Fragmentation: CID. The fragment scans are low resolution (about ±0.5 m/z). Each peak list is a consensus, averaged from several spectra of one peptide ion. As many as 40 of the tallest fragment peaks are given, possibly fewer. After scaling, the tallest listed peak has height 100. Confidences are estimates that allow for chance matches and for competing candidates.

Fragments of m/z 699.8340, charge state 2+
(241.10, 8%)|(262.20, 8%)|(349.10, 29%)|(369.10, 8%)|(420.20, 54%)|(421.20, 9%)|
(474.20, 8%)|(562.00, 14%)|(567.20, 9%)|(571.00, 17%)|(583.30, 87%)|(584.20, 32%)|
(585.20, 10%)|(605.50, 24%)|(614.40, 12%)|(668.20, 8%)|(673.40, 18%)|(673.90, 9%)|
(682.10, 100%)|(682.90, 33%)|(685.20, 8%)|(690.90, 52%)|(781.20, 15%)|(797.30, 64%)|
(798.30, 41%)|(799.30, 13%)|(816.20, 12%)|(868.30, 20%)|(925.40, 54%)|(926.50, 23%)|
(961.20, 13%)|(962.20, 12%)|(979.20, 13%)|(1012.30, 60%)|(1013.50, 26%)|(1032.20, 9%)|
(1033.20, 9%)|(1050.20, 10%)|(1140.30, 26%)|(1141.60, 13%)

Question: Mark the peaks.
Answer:
262.20,y2 +SR
349.10,y3 +S
420.20,y4 +A
583.30,y5 +Y
797.30,y7 +TL
868.30,y8 +A
925.40,y9 +G
1012.30,y10 +S
1140.30,y11 +Q
571.00,y11++
614.40,y12++ +S
474.20,b5
816.20,b9
979.20,b10 +Y
1050.20,b11 +A
241.10,b3-H2O
369.10,b4-H2O
685.20,b8-H2O
961.20,b10-H2O
690.90,p-H2O++
421.20,y4 M+1
584.20,y5 M+1
798.30,y7 M+1
926.50,y9 M+1

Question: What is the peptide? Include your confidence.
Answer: NGSQSGATLYASSR (0.99)

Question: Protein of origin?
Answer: Penicillin-binding protein activator LpoA (lpoA, P45464), residues 558 to 571.

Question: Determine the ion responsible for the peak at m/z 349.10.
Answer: The signal at m/z 349.10 corresponds to y3, namely the last 3 residues (SSR), charge 1+.

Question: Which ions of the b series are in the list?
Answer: b5, b9, b10 and b11.